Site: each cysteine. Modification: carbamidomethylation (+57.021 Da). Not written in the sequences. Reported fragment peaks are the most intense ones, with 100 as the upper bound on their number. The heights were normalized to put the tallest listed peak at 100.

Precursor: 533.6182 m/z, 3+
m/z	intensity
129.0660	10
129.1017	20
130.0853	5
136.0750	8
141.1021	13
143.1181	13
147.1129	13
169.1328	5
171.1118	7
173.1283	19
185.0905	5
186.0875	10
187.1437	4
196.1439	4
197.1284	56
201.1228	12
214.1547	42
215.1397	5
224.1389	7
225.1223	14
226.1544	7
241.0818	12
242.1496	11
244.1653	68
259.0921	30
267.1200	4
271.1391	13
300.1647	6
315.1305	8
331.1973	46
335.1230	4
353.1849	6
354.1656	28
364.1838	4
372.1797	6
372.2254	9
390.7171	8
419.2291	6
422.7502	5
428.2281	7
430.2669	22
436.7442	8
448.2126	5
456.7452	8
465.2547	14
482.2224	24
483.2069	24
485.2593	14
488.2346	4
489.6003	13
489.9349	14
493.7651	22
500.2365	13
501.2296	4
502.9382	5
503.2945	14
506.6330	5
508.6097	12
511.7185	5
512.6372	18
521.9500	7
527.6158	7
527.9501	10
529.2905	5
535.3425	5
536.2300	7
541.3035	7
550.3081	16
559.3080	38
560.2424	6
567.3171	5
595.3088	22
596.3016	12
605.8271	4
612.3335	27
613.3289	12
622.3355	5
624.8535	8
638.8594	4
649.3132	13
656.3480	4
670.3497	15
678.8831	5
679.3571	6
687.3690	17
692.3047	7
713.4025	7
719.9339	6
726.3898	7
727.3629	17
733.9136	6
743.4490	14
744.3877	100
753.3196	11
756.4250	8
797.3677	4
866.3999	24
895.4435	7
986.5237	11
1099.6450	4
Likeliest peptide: QIEELK[GG]GQEVSPK [secure, 99%]
Mods: a diglycine remnant of ubiquitin on K6 | Formula: C68H115N19O25 | Calculated mass: 1597.8311 Da | Bond coverage: 10 of 12 | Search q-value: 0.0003 | Source protein: Ubiquitin carboxyl-terminal hydrolase isozyme L1 (UCHL1, P09936) | Taxon: Homo sapiens | Residues whose order the peaks leave open: Q1-I2
Annotation: 147.1129: y1, 244.1653: y2, 331.1973: y3, 430.2669: y4, 559.3080: y5, 687.3690: y6, 744.3877: y7, 986.5237: y8, 493.7651: y8++, 550.3081: y9++, 679.3571: y11++, 242.1496: b2, 500.2365: b4, 613.3289: b5, 428.2281: b6++, 456.7452: b7++, 129.1017: y1-H2O, 130.0853: y1-NH3, 226.1544: y2-H2O, 541.3035: y5-H2O, 670.3497: y6-NH3, 726.3898: y7-H2O, 727.3629: y7-NH3, 364.1838: y7-NH3++, 485.2593: y8-NH3++, 605.8271: y10-H2O++, 224.1389: b2-H2O, 225.1223: b2-NH3, 353.1849: b3-H2O, 354.1656: b3-NH3, 482.2224: b4-H2O, 483.2069: b4-NH3, 595.3088: b5-H2O, 596.3016: b5-NH3, 419.2291: b6-H2O++, 895.4435: b7-NH3, 214.1547: a2, 527.6158: parent-H2O+++, 527.9501: parent-NH3+++, 185.0905: SP internal, 186.0875: GQ internal, 241.0818: EE-H2O internal, 259.0921: EE internal, 300.1647: K[GG]G internal, 315.1305: GQE internal, 372.1797: IEE internal

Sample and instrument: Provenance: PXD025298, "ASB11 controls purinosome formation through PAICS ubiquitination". Origin (species): Homo sapiens. The study asks how the E3 ligase adaptor ASB11 controls purinosome formation through ubiquitination of the purine synthesis enzyme PAICS. Cells overexpressing ASB11 (heavy SILAC) or an empty vector (light SILAC) were treated with MG132 and mixed, and ubiquitinated peptides were enriched to map ASB11 substrates. Conditions of this sample: material: kidney cells; treatment: proteasome inhibitor MG132; dose: 1 mM; time: 16 hours; medium: SILAC DMEM with 10% dialyzed fetal bovine serum; extract: K-ε-GG ubiquitin remnant peptide enrichment; method: SILAC (heavy Arg10/Lys6 vs light), Orbitrap Elite; silac mix: ASB11 overexpression (heavy) vs empty vector (light). The peptides result from digestion with trypsin. Acquired with HCD fragmentation.